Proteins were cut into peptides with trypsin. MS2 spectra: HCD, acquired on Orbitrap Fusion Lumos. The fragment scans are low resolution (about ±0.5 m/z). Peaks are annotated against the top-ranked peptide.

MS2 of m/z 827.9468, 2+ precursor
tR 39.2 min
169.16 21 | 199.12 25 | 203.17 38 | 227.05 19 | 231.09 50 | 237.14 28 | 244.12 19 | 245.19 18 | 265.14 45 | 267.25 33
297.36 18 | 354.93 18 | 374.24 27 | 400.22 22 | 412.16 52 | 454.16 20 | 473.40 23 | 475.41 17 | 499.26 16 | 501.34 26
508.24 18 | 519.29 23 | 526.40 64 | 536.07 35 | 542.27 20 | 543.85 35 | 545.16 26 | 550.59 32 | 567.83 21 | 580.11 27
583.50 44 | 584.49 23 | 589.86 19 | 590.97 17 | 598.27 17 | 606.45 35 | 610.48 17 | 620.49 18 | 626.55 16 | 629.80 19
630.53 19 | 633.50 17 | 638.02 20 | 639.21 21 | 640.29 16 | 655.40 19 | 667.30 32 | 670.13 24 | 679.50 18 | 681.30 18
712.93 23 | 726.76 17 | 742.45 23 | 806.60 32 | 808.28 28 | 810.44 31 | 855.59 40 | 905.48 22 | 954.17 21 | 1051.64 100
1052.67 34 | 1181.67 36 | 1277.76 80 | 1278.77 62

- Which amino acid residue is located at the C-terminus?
  Lysine, written K.

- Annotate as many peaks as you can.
  - y2, 244.12
- y7, 742.45
- y8, 855.59
- y10, 1051.64
- y10++, 526.40
- y12, 1277.76
- y13++, 712.93
- b2, 231.09
- b4, 475.41
- a2, 203.17
- y10 iso1, 1052.67
- y12 iso1, 1278.77

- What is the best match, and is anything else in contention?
  1. MVFPEPVIAQAVEPK, 0.99

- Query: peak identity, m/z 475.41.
  m/z 475.41 is assigned as b4, that is, the first 4 residues (MVFP), charge 1+.

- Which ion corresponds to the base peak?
  Ion: y10. m/z: 1051.64. Corresponds to the last 10 residues (PVIAQAVEPK), charge 1+.

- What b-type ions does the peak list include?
  b2 and b4.

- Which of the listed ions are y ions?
  y2, y7, y8, y10, y12 and y13.